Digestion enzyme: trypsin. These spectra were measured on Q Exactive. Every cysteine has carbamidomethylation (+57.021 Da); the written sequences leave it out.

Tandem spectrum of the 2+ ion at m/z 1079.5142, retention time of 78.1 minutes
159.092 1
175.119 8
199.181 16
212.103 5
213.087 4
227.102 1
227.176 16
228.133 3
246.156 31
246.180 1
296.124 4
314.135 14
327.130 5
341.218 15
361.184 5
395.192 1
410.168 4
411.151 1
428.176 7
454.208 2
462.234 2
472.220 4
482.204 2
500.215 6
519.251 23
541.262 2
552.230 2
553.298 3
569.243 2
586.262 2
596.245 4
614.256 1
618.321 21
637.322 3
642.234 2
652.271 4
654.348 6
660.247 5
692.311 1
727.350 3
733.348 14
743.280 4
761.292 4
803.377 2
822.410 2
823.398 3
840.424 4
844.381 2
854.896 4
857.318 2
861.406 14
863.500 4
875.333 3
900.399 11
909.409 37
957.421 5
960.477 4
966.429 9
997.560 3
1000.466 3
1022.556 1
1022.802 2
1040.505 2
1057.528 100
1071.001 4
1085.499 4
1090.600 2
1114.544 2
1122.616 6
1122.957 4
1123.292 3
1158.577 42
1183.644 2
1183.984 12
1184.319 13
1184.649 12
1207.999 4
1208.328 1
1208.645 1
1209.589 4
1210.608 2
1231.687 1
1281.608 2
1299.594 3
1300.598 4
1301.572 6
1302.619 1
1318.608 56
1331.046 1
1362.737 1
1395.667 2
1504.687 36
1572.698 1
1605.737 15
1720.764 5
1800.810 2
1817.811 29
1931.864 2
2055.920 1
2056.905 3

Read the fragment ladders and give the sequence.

The uncharged mass of the precursor at m/z 1079.5142 (2+) is 2157.014 Da.

y ions: C-terminus first, starting mass water plus a proton (19.018):
y1 175.119: +156.101 = R
y2 246.156: +71.037 = A
y3 361.184: +115.028 = D
y4 462.234: +101.050 = T
y5 519.251: +57.017 = G
y6 618.321: +99.070 = V
y7 733.348: +115.027 = D
y8 861.406: +128.058 = Q
y9 960.477: +99.071 = V
y10 1057.528: +97.051 = P
y11 1158.577: +101.049 = T
y12 1318.608: +160.031 = C(+57.02)
y13 1504.687: +186.079 = W
y14 1605.737: +101.050 = T
y15 1720.764: +115.027 = D
y16 1817.811: +97.047 = P
y17 1931.864: +114.053 = N
Subtract the last y ion from the whole peptide (MH+): 226.16 = perhaps L/I + L/I

b ladder (N-terminus first), start = proton (1.007):
b2 227.176: +226.169 = perhaps L/I + L/I
b3 341.218: +114.042 = N
b5 553.298: +212.080 = tentatively D + P, order unknown
b6 654.348: +101.050 = T
b7 840.424: +186.076 = W
b8 1000.466: +160.042 = C(+57.02)

What the steps support is [gap 226.169]NPDTWCTPVQDVGTDAR; they leave the rest open.

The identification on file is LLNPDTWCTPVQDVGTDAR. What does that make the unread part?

The gap of 226.169 is LL, calculated 226.168.
The whole peptide comes to 2157.016 Da, against 2157.014 measured.

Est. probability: 99%
Labelled peaks:
  159.092 imm. W
  175.119 y1+
  199.181 a2+
  212.103 internal NP
  213.087 internal PD
  227.176 b2+
  228.133 internal LN
  246.156 y2+
  296.124 internal PDT-H2O
  314.135 internal PDT
  327.130 internal NPD
  341.218 b3+
  361.184 y3+
  428.176 internal NPDT
  462.234 y4+
  500.215 internal PDTW
  519.251 y5+
  553.298 b5+
  618.321 y6+
  637.322 b6-NH3+
  654.348 b6+
  660.247 internal PDTWC
  733.348 y7+
  761.292 internal PDTWCT
  803.377 y14++
  822.410 b7-H2O+
  823.398 b7-NH3+
  840.424 b7+
  844.381 y8-NH3+
  861.406 y8+
  900.399 y16-H2O++
  909.409 y16++
  957.421 y17-H2O++
  960.477 y9+
  966.429 y17++
  1000.466 b8+
  1040.505 y10-NH3+
  1057.528 y10+
  1071.001 precursor-NH3++
  1158.577 y11+
  1300.598 y12-H2O+
  1301.572 y12-NH3+
  1318.608 y12+
  1504.687 y13+
  1605.737 y14+
  1720.764 y15+
  1817.811 y16+
  1931.864 y17+